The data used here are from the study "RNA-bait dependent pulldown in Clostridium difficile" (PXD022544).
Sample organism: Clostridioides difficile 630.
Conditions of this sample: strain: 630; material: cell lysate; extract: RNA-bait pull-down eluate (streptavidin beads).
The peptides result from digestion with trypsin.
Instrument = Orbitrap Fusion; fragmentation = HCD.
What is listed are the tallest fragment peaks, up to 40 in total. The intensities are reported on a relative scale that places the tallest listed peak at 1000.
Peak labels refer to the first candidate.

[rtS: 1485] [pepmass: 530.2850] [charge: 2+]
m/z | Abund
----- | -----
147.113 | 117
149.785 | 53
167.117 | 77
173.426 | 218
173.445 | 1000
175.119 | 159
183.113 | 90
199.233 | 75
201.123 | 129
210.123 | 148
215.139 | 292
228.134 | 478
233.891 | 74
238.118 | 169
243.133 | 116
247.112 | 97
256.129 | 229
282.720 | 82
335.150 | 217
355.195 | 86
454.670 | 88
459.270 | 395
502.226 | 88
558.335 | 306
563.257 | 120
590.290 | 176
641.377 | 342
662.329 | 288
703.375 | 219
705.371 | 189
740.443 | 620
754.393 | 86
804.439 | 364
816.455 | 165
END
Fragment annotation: 175.12: y1 +R | 459.27: y5 | 558.34: y6 +V | 705.37: y7 +M[Oxidation] | 804.44: y8 +V | 256.13: b2 +[Acetyl]-NV | 355.20: b3 +V | 641.38: y7-CH4SO | 740.44: y8-CH4SO | 238.12: b2-H2O | 228.13: a2
Sequence: [Acetyl]-NVVM[Oxidation]VGGVAR 0.80 / something unlisted 0.20
Observed mass: 1058.555 Da